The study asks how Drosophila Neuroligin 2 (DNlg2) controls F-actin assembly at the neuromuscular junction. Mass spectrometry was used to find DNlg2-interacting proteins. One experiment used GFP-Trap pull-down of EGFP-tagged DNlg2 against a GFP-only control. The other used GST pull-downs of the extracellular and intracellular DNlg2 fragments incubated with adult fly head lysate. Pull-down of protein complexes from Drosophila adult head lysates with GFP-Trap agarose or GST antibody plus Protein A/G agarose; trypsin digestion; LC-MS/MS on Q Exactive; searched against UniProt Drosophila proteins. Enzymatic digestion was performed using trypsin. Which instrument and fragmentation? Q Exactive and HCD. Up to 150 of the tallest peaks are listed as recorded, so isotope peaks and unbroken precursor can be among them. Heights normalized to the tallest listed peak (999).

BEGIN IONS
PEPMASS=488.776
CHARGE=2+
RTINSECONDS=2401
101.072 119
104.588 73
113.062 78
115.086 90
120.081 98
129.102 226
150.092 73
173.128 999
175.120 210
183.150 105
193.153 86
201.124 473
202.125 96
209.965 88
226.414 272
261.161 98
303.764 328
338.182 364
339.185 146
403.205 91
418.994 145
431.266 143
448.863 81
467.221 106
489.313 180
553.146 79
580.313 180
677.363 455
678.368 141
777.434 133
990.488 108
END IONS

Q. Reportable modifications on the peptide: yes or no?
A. No, nothing to report.

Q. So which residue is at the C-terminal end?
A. Arginine, symbol R.

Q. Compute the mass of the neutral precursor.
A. 975.537 Da, from (m/z − 1.00728) × 2.

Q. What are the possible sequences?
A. TVVPLEYR (prob. 0.99)

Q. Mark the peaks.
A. 173.13 a2, 175.12 y1, 201.12 b2, 202.13 b2 iso1, 338.18 y2, 339.19 y2 iso1, 467.22 y3, 580.31 y4, 677.36 y5, 678.37 y5 iso1

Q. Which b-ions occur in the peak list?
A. b2.

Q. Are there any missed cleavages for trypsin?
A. The peptide contains none.

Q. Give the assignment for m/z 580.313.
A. The identity of the m/z 580.313 peak is y4: the last 4 residues (LEYR), charge 1+.

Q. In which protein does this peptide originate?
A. Probable cytochrome P450 6a20 (Cyp6a20, Q9V773), residues 475 to 482.